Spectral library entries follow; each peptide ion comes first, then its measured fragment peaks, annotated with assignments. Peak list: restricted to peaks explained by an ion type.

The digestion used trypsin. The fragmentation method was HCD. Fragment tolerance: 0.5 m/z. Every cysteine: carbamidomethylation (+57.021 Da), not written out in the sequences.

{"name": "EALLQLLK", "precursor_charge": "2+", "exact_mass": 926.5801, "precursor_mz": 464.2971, "peakList": [[102.11, 34.7, "a_1"], [129.11, 38.1, "y_1-H2O"], [147.18, 87.3, "y_1"], [173.06, 51.5, "a_2"], [183.10, 20.7, "b_2-H2O"], [201.10, 26.6, "b_2"], [242.15, 87.5, "y_2-H2O"], [260.21, 59.7, "y_2"], [296.17, 9.0, "b_3-H2O"], [355.30, 100.0, "y_3-H2O"], [356.19, 24.1, "y_3-H2O M+1"], [373.26, 31.5, "y_3"], [409.26, 8.2, "b_4-H2O"], [483.37, 26.2, "y_4-H2O"], [501.33, 34.1, "y_4"], [502.37, 9.1, "y_4 M+1"], [614.55, 57.3, "y_5"], [615.51, 20.4, "y_5 M+1"], [727.55, 11.3, "y_6"], [728.64, 5.5, "y_6 M+1"]]}
Match probability: 0.99

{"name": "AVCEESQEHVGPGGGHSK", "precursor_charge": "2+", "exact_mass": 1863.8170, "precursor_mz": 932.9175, "peakList": [[143.17, 31.4, "a_2"], [171.15, 26.9, "b_2"], [331.20, 26.1, "b_3"], [485.17, 21.1, "y_5"], [542.22, 28.7, "y_6"], [561.34, 18.2, "a_5"], [639.32, 56.0, "y_7"], [640.21, 21.9, "y_7 M+1"], [658.29, 16.6, "b_6-H2O"], [696.38, 100.0, "y_8"], [697.38, 38.0, "y_8 M+1"], [795.52, 43.3, "y_9"], [915.46, 27.7, "b_8-H2O or y_10-NH3"], [1061.47, 17.6, "y_11"], [1070.49, 20.7, "b_9"], [1141.53, 19.9, "a_10"], [1405.77, 25.2, "y_14"]]}
Match probability: 0.99